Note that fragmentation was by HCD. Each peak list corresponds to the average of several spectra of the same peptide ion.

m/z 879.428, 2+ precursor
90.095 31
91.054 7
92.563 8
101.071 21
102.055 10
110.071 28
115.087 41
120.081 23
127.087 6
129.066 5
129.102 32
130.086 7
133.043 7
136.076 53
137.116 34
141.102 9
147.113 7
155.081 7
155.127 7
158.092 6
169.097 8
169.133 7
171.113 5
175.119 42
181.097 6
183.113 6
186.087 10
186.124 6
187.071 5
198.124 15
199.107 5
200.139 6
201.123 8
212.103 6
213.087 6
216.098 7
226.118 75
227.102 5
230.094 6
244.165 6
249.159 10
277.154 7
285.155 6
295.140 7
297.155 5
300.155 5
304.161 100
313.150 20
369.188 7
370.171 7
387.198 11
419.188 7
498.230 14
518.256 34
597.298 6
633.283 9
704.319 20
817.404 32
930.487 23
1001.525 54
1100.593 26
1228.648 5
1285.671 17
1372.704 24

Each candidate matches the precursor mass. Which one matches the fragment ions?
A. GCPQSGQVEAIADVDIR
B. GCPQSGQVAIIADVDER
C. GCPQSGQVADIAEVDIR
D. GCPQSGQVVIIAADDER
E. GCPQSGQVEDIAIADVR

The answer is GCPQSGQVAIIADVDER, option B.

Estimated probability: 0.99
Peaks accounted for:
101.071 imm. Q
102.055 imm. E
133.043 a2
158.092 y1-NH3
175.119 y1
230.094 a3
285.155 internal GQV
295.140 internal PQS-H2O
300.155 internal IAD
304.161 y2
313.150 internal PQS
370.171 internal PQSG
419.188 y3
498.230 internal PQSGQ
518.256 y4
597.298 internal PQSGQV
633.283 y5
704.319 y6
817.404 y7
930.487 y8
1001.525 y9
1100.593 y10
1228.648 y11
1285.671 y12
1372.704 y13